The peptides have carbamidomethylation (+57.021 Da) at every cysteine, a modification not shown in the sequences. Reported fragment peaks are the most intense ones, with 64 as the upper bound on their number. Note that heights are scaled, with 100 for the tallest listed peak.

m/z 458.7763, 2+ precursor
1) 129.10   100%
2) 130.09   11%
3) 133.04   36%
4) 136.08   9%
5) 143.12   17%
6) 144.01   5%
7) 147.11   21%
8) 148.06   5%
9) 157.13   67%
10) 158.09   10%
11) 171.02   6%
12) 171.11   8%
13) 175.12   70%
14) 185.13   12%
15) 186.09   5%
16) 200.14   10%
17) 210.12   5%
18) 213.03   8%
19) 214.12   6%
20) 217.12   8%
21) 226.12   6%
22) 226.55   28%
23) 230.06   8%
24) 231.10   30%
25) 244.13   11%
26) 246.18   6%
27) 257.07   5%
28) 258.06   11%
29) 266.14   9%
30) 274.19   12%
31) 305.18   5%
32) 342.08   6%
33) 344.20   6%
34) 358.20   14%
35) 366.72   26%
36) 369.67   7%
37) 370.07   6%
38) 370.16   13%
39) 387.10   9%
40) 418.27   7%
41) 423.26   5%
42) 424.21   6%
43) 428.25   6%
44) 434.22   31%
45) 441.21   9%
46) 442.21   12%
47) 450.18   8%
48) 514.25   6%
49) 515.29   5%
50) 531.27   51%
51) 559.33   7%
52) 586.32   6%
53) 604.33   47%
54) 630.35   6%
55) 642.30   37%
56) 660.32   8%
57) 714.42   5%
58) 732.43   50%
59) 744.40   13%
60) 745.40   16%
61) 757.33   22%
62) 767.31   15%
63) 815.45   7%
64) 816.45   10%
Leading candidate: AIKGELSAK [almost certain]
Mods: none; Chemical formula: C40H73N11O13; Theoretical neutral mass: 915.5389 Da; Precursor error: -1.0 ppm; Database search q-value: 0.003; Species: Fervidobacterium pennivorans; Precursor neutral mass: 915.538 Da; Order taken from the database: G4-E5, S7-A8
Interpreted peaks: 147.11 (y1), 305.18 (y3), 418.27 (y4), 604.33 (y6), 732.43 (y7), 366.72 (y7++), 423.26 (y8++), 185.13 (b2), 129.10 (y1-H2O), 130.09 (y1-NH3), 200.14 (y2-H2O), 586.32 (y6-H2O), 714.42 (y7-H2O), 358.20 (y7-NH3++), 157.13 (a2), 428.25 (internal IKGE)

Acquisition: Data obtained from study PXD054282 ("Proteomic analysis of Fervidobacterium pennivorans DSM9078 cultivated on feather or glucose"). Biological source: Fervidobacterium pennivorans DSM 9078. The sample: strain: DSM 9078; genome: CP003260. Proteins were cut into peptides with trypsin. Source instrument: Orbitrap Exploris 480.